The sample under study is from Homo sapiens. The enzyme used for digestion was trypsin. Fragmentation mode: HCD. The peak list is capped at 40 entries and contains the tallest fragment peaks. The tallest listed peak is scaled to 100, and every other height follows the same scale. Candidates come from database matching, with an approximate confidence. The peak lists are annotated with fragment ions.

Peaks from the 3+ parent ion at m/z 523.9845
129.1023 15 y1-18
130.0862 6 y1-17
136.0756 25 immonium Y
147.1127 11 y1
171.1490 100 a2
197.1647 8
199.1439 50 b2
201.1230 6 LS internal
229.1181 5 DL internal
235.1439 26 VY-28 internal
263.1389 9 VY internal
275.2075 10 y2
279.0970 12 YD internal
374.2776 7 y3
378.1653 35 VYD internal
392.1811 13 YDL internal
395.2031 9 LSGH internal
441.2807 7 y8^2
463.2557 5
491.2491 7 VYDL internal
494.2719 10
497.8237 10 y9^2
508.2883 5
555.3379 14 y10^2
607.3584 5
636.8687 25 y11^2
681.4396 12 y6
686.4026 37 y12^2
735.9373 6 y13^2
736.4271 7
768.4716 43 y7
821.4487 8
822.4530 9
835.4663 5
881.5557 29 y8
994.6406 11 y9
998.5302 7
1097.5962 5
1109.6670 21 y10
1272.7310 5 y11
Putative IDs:
#1 VVVYDLLSGHIVKK - almost certain
Formula: C74H124N18O19
Calculated monoisotopic mass: 1568.9290 Da
Precursor mass error: +1.7 ppm
Cleavages seen: 11 of 13
Species: Homo sapiens
Precursor neutral mass: 1568.932 Da